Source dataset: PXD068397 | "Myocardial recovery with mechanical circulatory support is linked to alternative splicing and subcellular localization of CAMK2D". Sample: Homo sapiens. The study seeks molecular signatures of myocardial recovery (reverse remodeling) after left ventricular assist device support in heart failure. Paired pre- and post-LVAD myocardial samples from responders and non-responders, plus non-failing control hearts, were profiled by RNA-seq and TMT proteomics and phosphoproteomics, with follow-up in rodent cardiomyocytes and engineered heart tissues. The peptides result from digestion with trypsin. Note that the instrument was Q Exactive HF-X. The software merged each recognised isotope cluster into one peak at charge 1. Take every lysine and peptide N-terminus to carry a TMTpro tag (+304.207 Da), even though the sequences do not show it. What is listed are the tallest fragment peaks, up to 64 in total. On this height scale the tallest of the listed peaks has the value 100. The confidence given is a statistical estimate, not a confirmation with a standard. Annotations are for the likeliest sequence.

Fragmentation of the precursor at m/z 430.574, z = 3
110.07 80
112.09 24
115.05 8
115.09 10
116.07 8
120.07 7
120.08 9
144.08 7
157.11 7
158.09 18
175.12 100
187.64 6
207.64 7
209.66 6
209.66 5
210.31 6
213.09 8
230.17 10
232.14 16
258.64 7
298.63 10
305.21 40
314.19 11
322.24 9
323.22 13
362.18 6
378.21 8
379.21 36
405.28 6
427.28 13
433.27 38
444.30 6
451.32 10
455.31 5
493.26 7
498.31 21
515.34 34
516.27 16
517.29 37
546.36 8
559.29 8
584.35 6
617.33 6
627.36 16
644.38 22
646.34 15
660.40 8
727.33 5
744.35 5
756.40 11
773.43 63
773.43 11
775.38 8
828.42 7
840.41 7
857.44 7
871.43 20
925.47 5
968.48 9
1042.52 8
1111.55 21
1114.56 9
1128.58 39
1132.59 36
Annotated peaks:
ion	m/z
y1	175.12
y2	232.14
y3	379.21
y4	516.27
y4 2+	258.64
y6	744.35
y7	857.44
b1	433.27
b2	546.36
b3	660.40
y1-H2O	157.11
y1-NH3	158.09
y3-NH3	362.18
y6-NH3	727.33
y7-NH3	840.41
a1	405.28
Imm-H	110.07
Imm-R-NH3	112.09
Imm-F	120.08
intact tag	305.21
First choice: QLNNHFGR - very strong
Modifications: only the fixed ones
Share of listed intensity explained: 43%
Cleavages seen: 7 of 7
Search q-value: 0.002
Source protein: E3 ubiquitin-protein ligase UBR5 (UBR5, O95071)
Observed mass: 1288.700 Da
Residues the ladder does not order: none